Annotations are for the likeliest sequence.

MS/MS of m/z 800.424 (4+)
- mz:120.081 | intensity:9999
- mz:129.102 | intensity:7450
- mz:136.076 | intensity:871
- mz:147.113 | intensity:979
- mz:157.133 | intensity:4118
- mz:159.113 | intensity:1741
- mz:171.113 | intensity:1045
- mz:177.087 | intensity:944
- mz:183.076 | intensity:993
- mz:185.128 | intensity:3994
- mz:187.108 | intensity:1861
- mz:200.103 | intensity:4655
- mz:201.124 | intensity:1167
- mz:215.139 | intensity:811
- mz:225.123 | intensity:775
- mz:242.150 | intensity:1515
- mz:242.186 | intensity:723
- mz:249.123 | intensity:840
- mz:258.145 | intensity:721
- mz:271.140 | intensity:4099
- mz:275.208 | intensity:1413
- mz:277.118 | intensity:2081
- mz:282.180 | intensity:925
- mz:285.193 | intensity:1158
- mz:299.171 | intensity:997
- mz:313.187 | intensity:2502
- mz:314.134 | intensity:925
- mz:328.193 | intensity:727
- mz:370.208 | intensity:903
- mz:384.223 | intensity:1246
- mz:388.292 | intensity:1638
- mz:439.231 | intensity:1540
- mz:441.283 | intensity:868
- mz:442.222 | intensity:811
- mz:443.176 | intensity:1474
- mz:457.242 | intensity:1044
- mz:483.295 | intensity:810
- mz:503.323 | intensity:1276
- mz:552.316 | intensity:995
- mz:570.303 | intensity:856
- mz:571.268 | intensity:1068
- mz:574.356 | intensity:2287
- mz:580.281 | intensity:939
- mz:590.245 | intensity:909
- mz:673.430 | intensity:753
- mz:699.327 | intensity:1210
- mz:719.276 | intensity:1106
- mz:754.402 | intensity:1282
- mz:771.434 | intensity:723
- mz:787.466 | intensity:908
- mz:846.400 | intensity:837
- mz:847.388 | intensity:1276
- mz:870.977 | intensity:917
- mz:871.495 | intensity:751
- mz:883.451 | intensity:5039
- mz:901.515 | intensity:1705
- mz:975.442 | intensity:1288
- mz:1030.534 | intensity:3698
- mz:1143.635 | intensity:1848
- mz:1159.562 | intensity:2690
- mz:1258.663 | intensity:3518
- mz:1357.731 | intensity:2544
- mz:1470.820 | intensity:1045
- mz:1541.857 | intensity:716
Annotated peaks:
* 147.11 = y1 +K
* 275.21 = y2 +K
* 388.29 = y3 +L
* 503.32 = y4 +D
* 574.36 = y5 +A
* 673.43 = y6 +V
* 787.47 = y7 +N
* 901.52 = y8 +N
* 1143.64 = y10 +LE
* 1258.66 = y11 +D
* 1357.73 = y12 +V
* 1470.82 = y13 +L
* 1541.86 = y14 +A
* 771.43 = y14(2+)
* 870.98 = y16(2+) +AQ
* 185.13 = b2 +LA
* 242.15 = b3 +G
* 313.19 = b4 +A
* 441.28 = b5 +K
* 754.40 = b8 +PTD
* 883.45 = b9 +E
* 1159.56 = b11 +FE
* 580.28 = b11(2+)
* 129.10 = y1-H2O
* 157.13 = a2
* 285.19 = a4
* 159.11 = int. SV-CO
* 171.11 = int. VA
* 187.11 = int. SV
* 200.10 = int. AQ
* 201.12 = int. LS
* 242.19 = int. LK
* 249.12 = int. EF-CO
* 258.15 = int. SVA
* 271.14 = int. AQA
* 277.12 = int. EF
* 299.17 = int. VAQ
* 314.13 = int. PTD
* 370.21 = int. VAQA
* 384.22 = int. AQAL
* 443.18 = int. PTDE
* 590.25 = int. PTDEF
* 120.08 = imm(F)
Peptide: LAGAKPTDEFELSVAQALVDLENNVADLKK - confident, 99%
Chemical formula: C141H232N36O48
Share of listed intensity explained: 79%
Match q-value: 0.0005
Order not fixed by the main ion series: L1-A2, P6-D8, F10-E11, L12-V14, A15-Q16, L21-E22

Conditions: Proteins were digested with trypsin. Fragmentation by HCD; spectra measured on Q Exactive.